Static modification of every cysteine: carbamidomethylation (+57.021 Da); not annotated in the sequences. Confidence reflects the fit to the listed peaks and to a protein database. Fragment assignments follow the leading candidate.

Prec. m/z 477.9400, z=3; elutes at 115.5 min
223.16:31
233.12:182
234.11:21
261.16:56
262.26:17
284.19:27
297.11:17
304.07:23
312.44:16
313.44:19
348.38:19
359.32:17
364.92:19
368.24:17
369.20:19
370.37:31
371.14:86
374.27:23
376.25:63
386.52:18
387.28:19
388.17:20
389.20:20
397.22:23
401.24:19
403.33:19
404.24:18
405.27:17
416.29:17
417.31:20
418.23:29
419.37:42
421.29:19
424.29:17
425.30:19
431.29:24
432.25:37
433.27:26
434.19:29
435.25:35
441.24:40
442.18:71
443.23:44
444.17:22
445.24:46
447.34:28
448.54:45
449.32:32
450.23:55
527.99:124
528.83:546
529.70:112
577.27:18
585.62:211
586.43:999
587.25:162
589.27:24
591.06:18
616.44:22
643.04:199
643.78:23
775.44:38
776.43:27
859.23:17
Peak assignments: 442.18 y3 +EK(+4.03)R(+6.02) | 589.27 y4 +F | 775.44 y5 +W | 528.83 y8^2+ +PAI | 586.43 y9^2+ +D | 643.04 y10^2+ +L | 261.16 b2 +FL | 376.25 b3 +D | 233.12 a2
Rank 1: FLDPAIWFEK(+4.03)R(+6.02) [very strong, 99%]
Calculated mass: 1430.7956 Da; Error: +1.8 ppm; Cleavages seen: 6 of 10; From protein: Serine-protein kinase ATM (ATM, Q13315); Order not fixed by the main ion series: P4-I6, E9-R11

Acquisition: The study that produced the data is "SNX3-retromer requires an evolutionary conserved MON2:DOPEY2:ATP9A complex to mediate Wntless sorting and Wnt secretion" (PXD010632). The analysed material came from Homo sapiens. Sample conditions: strain: RPE-1; material: cell lysate; extract: GFP nanotrap immunoprecipitation; silac channels: GFP (light), GFP-SNX3 (medium), GFP-SNX12 (heavy). The sample was digested using trypsin. The peptide ions were fragmented by CID; the mass spectrometer was LTQ Orbitrap Velos. The fragment scans are low resolution (about ±0.5 m/z).